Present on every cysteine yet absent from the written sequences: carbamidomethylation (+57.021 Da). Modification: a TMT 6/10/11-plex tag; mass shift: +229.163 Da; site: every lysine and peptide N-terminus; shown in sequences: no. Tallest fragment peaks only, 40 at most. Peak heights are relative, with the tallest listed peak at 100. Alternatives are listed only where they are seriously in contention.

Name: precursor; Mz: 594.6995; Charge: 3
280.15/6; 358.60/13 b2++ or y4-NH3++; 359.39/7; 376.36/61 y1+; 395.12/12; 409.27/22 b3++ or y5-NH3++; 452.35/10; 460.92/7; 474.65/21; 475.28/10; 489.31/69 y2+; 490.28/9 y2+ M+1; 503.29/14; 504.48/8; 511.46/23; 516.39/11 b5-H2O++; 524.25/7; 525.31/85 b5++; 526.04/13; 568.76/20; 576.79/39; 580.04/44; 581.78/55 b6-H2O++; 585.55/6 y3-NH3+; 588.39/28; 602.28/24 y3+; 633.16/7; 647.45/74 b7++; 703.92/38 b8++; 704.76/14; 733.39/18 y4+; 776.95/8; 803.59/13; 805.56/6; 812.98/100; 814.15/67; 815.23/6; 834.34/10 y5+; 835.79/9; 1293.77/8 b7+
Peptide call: KETMTMILK (prob. 0.99)
Mods: only the fixed ones | Elemental formula: C71[13C]12H147N14[15N]3O20S2 | Theoretical neutral mass: 1781.0763 Da | Explained intensity: 50% | Cleavages seen: 5 of 8 | Measured neutral mass: 1781.077 Da

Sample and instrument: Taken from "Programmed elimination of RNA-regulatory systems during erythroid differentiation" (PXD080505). The study covers Homo sapiens and Mus musculus. Conditions of this sample: material: sorted blood reticulocytes; method: TMT multiplexed, SPS-MS3 with FAIMS; fraction: BPRP fraction 08. The protein sample was treated with trypsin for digestion. Fragmentation was carried out by CID. Low-resolution MS/MS; allow 0.5 m/z on fragment masses.